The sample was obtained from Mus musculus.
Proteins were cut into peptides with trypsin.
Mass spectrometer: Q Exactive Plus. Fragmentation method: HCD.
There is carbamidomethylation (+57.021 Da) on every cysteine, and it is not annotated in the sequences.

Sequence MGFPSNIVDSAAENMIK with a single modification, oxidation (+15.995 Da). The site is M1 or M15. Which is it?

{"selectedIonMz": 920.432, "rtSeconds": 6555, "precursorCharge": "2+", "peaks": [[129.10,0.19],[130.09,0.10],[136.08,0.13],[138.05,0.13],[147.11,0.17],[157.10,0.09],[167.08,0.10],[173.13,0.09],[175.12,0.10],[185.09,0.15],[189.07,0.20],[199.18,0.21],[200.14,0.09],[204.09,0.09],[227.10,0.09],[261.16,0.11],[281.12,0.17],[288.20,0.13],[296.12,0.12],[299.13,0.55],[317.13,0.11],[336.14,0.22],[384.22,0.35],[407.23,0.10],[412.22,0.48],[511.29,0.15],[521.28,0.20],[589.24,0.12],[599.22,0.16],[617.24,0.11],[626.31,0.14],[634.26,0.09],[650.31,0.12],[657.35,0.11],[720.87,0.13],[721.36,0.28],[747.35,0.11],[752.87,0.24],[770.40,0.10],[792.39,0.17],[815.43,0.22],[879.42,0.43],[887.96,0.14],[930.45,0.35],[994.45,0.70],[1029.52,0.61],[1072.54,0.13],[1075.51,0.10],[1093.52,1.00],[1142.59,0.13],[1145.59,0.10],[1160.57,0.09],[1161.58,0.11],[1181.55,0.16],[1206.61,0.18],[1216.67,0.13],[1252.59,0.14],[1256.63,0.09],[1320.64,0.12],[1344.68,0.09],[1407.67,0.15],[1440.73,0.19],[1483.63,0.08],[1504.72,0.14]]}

The ions y8 at 879.42, y9 at 994.45 and y10 at 1093.52 fit M15 and not M1. Modified at M15: MGFPSNIVDSAAENM(+15.99)IK.

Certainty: 99%
Annotated peaks: 1093.52 y10, 994.45 y9, 1029.52 y10-CH4SO, 299.13 int(PSN), 412.22 int(PSNI), 879.42 y8, 930.45 y9-CH4SO, 721.36 y6, 752.87 y14(2+), 815.43 y8-CH4SO, 336.14 b3, 189.07 b2, 521.28 y4, 129.10 y1-H2O, 1440.73 y14-CH4SO, 1206.61 y11, 792.39 y7, 147.11 y1, 281.12 int(PSN-H2O), 511.29 int(PSNIV), 1407.67 y13, 185.09 int(PS), 1504.72 y14, 626.31 int(PSNIVD), 720.87 y14-CH4SO(2+), 1320.64 y12, 650.31 y5, 617.24 b6-NH3, 657.35 y6-CH4SO, 747.35 b7, 167.08 int(PS-H2O), 130.09 y1-NH3, 407.23 y3, 1075.51 y10-H2O, 157.10 int(PS-CO), 634.26 b6